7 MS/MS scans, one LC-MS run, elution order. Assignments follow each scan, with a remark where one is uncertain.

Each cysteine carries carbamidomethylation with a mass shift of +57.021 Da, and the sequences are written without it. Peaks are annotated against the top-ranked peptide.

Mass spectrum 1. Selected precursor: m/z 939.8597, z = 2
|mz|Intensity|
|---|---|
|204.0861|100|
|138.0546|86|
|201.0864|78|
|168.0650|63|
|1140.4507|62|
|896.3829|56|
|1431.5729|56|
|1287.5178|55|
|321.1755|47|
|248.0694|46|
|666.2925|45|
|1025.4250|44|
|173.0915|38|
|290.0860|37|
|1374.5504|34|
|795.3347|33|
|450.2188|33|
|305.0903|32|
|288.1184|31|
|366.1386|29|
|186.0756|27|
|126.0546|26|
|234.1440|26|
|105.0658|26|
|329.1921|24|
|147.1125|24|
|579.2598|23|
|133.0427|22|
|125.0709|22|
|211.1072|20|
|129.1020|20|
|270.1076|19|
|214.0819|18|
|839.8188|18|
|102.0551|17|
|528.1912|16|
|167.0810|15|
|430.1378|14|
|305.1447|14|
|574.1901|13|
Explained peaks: 147.1125 = y1; 234.1440 = y2; 321.1755 = y3; 450.2188 = y4; 579.2598 = y5; 666.2925 = y6; 795.3347 = y7; 896.3829 = y8; 1025.4250 = y9; 1140.4507 = y10; 1287.5178 = y11; 1374.5504 = y12; 1431.5729 = y13; 839.8188 = y15^2; 201.0864 = b2; 288.1184 = b3; 129.1020 = y1-18; 270.1076 = b3-18; 430.1378 = b4-18; 574.1901 = b6-18; 173.0915 = a2; 248.0694 = int(SC); 305.0903 = int(SCG); 102.0551 = imm E; 133.0427 = imm C(cam)
Proposed peptide: AESCGSFDETESEESSK
Match confidence: high, 99%

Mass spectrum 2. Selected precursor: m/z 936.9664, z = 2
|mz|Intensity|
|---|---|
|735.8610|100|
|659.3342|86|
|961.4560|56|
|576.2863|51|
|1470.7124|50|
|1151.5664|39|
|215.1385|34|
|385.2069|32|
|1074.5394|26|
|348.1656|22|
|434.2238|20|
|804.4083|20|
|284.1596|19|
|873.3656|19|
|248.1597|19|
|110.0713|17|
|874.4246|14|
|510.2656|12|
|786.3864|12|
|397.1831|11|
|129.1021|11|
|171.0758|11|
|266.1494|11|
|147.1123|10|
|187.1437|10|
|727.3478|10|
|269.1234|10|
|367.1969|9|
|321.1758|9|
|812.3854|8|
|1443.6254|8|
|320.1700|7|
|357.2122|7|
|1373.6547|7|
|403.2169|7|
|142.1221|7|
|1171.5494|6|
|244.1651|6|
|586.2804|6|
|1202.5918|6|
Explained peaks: 147.1123 = y1; 248.1597 = y2; 434.2238 = y4; 659.3342 = y6; 874.4246 = y8; 961.4560 = y9; 1074.5394 = y10; 1202.5918 = y11; 1373.6547 = y13; 1470.7124 = y14; 735.8610 = y14^2; 786.3864 = y15^2; 215.1385 = b2; 403.2169 = b4; 129.1021 = y1-18; 727.3478 = y14-17^2; 284.1596 = b3-18; 385.2069 = b4-18; 187.1437 = a2; 269.1234 = int(PGN); 397.1831 = int(PGNQ); 510.2656 = int(PGNQI)
Proposed peptide: LTSTPGNQISSQPQGETK
Match confidence: high, 99%

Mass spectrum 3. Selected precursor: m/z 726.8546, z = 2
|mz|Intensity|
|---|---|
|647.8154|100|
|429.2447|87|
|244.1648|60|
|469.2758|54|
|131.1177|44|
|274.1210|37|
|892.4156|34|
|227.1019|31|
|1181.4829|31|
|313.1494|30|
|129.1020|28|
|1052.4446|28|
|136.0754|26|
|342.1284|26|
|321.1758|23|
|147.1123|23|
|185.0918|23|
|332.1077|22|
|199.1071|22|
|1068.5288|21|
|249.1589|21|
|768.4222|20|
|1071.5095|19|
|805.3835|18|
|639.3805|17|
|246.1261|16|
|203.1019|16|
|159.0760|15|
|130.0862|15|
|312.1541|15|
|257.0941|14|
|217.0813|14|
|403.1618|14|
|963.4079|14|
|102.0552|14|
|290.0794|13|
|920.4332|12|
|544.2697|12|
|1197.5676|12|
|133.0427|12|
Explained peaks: 147.1123 = y1; 244.1648 = y2; 469.2758 = y4; 639.3805 = y6; 768.4222 = y7; 1068.5288 = y10; 1197.5676 = y11; 647.8154 = y12^2; 159.0760 = b2; 129.1020 = y1-18; 130.0862 = y1-17; 342.1284 = int(PED); 102.0552 = imm E
Proposed peptide: ASPEDGQEGLPQPK
Match confidence: high, 99%

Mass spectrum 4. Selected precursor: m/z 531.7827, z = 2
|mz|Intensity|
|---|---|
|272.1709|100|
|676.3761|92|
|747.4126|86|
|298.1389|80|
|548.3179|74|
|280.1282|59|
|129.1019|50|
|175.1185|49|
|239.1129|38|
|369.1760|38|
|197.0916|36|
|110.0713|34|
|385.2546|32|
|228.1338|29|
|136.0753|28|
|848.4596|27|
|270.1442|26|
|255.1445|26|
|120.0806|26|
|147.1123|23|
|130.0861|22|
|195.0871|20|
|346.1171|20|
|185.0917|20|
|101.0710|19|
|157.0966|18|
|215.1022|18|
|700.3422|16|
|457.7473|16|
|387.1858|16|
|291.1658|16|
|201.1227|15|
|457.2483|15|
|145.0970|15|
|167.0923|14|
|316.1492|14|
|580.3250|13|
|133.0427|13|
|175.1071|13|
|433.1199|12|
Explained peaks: 175.1185 = y1; 272.1709 = y2; 385.2546 = y3; 548.3179 = y4; 676.3761 = y5; 747.4126 = y6; 848.4596 = y7; 215.1022 = b2; 316.1492 = b3; 387.1858 = b4; 255.1445 = y2-17; 197.0916 = b2-18; 298.1389 = b3-18; 369.1760 = b4-18; 101.0710 = imm Q; 136.0753 = imm Y
Proposed peptide: [+42.0106]-ATTAQYLPR
Match confidence: high, 99%

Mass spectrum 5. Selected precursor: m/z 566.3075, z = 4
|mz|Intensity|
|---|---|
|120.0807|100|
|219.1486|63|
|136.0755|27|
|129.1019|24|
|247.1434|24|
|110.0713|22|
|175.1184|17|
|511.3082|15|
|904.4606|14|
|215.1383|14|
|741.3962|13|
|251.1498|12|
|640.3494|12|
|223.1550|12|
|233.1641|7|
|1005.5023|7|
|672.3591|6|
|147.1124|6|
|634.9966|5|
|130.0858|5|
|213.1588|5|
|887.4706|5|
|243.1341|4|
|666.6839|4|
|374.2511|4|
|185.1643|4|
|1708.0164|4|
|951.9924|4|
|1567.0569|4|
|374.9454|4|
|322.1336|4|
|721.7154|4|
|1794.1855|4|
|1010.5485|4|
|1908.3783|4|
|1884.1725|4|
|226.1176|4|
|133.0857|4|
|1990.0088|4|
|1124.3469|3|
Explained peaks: 175.1184 = y1; 374.2511 = y3; 511.3082 = y4; 640.3494 = y5; 741.3962 = y6; 904.4606 = y7; 1005.5023 = y8; 672.3591 = y17^3; 247.1434 = b2; 219.1486 = a2; 185.1643 = int(VI-28); 213.1588 = int(VI); 215.1383 = int(LE-28); 243.1341 = int(LE); 110.0713 = imm H; 120.0807 = imm F; 136.0755 = imm Y
Proposed peptide: VFLENVIRDAVTYTEHAKR isolated at M+1
Match confidence: medium, 80%
Next best: VFLEN[+0.9840]VIRDAVTYTEHAKR - very low, 5%
Deamidation and a 13C precursor both add about 1 Da.

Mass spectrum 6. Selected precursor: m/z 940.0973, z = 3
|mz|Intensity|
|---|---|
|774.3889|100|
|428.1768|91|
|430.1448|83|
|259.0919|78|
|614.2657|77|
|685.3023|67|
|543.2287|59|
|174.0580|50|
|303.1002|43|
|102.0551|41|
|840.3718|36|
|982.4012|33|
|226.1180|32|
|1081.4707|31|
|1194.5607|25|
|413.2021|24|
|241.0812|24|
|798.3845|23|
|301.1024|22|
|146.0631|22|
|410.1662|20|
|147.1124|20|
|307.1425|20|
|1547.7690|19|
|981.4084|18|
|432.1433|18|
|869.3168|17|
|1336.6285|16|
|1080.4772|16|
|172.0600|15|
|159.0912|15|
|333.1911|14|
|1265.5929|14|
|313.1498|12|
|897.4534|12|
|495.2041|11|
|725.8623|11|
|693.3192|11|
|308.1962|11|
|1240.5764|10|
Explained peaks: 147.1124 = y1; 333.1911 = y2; 1240.5764 = y10; 725.8623 = y12^2; 1547.7690 = y13; 774.3889 = y13^2; 174.0580 = b1; 303.1002 = b2; 432.1433 = b3; 1336.6285 = y11-17; 146.0631 = a1; 308.1962 = int(PPL); 313.1498 = int(PQS); 413.2021 = int(PSVE); 428.1768 = int(PQSD); 102.0551 = imm E; 159.0912 = imm W
Proposed peptide: [+42.0106]-MEEPQSDPSVEPPLSQETFSDLWK
Match confidence: fairly high, 90%

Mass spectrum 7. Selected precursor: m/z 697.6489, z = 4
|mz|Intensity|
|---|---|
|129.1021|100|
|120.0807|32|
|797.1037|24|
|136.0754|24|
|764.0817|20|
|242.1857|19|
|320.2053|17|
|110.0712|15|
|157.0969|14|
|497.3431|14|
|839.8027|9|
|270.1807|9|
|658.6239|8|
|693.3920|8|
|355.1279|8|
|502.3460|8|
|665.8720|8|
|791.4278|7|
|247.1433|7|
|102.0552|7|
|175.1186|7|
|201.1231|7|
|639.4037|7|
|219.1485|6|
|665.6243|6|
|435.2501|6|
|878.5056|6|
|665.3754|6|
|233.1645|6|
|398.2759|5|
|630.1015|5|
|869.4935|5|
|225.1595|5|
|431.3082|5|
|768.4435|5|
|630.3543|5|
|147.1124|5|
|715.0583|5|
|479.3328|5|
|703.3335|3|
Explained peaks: 147.1124 = y1; 431.3082 = y3; 502.3460 = y4; 639.4037 = y5; 320.2053 = y5^2; 768.4435 = y6; 869.4935 = y7; 435.2501 = y7^2; 715.0583 = y18^3; 764.0817 = y19^3; 797.1037 = y20^3; 839.8027 = y21^3; 630.1015 = y21^4; 157.0969 = b2; 270.1807 = b3; 398.2759 = b4; 497.3431 = b5; 479.3328 = b5-18; 129.1021 = a2; 242.1857 = a3; 201.1231 = int(VT); 219.1485 = int(VF-28); 247.1433 = int(VF); 102.0552 = imm E; 110.0712 = imm H; 120.0807 = imm F; 136.0754 = imm Y; 630.3543 = y21^4 M+1
Proposed peptide: GVLKVFLENVIRDAVTYTEHAKRK isolated at M+1
Match confidence: fairly high, 90%

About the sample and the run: The specimen is from Homo sapiens. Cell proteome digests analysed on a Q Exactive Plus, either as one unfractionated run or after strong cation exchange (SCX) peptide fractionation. Conditions of this sample: method: strong cation exchange fractionation; extract: strong cation exchange peptide fraction; fraction: SCX fraction 2. The digest was prepared with trypsin. The fragments were produced by HCD.